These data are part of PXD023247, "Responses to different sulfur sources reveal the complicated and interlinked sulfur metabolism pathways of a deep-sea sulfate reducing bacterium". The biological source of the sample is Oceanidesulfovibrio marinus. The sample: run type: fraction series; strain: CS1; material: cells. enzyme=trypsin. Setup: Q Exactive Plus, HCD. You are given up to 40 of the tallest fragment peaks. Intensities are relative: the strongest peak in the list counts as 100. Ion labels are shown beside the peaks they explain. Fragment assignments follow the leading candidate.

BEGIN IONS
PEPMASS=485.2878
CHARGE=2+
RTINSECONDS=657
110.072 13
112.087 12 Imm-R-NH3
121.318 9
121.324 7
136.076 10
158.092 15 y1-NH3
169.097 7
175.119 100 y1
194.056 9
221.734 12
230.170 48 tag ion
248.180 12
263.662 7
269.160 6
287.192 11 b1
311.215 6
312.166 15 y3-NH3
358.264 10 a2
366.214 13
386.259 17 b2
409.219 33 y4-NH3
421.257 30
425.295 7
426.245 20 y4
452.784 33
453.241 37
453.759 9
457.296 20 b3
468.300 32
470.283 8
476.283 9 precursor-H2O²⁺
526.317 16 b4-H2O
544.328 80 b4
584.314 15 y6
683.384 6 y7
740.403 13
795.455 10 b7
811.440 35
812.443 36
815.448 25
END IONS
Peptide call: (tmt)-GVASPPGR
Match confidence: near certain, 99%
Error: +0.4 ppm | Measured neutral mass: 968.561 Da